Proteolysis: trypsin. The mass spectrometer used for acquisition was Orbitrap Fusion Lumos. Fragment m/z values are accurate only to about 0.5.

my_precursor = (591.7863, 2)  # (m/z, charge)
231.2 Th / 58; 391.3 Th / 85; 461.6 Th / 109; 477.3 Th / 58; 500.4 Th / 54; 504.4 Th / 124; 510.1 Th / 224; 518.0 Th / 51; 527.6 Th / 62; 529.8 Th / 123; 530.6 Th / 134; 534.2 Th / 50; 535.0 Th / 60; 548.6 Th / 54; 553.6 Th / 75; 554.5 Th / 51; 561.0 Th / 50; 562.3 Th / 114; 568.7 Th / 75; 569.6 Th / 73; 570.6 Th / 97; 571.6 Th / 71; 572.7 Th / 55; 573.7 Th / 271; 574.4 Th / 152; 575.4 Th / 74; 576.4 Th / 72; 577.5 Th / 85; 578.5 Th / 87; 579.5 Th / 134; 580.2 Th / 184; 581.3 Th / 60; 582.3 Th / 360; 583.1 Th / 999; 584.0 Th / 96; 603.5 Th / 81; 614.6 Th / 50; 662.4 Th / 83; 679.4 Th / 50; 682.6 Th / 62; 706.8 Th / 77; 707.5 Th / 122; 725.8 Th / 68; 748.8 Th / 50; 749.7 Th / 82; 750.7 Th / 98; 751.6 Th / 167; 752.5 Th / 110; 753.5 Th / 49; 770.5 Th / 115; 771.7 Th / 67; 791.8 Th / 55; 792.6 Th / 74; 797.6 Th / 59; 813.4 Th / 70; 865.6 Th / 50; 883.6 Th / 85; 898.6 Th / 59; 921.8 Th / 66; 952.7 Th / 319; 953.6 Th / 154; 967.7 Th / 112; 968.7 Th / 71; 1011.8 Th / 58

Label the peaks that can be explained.
391.3 (y3), 504.4 (y4), 603.5 (y5), 750.7 (y6), 865.6 (y7), 952.7 (y8), 231.2 (b2), 580.2 (b5), 679.4 (b6), 792.6 (b7), 562.3 (b5-H2O), 583.1 (prec-H2O++), 581.3 (b5 isotope), 953.6 (y8 isotope)

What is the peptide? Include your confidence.
- TESDFVISER: 0.99